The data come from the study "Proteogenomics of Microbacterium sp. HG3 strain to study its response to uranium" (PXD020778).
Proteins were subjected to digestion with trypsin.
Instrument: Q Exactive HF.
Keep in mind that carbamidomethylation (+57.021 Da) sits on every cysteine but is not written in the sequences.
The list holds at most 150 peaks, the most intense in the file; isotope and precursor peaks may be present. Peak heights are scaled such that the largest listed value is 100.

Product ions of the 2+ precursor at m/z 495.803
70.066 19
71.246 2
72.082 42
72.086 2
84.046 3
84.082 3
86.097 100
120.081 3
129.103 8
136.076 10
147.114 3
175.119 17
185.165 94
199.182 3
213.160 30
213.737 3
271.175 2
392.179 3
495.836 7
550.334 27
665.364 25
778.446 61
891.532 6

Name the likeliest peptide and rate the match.
VILDYVLR - 99%

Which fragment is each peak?
- 72.082: imm(V)
- 86.097: imm(L/I)
- 136.076: imm(Y)
- 175.119: y1+
- 185.165: a2+
- 213.160: b2+
- 271.175: y2-NH3+
- 392.179: internal LDY
- 550.334: y4+
- 665.364: y5+
- 778.446: y6+
- 891.532: y7+